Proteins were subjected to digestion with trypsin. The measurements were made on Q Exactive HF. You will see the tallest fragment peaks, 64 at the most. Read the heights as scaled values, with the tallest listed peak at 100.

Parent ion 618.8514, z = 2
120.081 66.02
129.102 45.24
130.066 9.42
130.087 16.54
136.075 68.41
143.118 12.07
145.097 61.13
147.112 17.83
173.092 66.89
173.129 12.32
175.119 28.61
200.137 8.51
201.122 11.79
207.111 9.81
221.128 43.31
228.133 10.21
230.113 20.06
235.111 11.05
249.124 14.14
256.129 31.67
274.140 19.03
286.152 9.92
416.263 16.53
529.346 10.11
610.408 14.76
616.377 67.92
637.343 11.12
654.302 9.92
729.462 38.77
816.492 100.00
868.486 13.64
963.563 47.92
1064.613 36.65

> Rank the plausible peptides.
TATFSISILQR
How sure: 99%

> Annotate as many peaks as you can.
- 120.081: imm F
- 145.097: a2
- 173.092: b2
- 173.129: int SI-28
- 175.119: y1
- 201.122: int SI
- 221.128: int TF-28
- 249.124: int TF
- 256.129: b3-18
- 274.140: b3
- 286.152: y2-17
- 416.263: y3
- 529.346: y4
- 616.377: y5
- 729.462: y6
- 816.492: y7
- 963.563: y8
- 1064.613: y9

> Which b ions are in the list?
b2 and b3.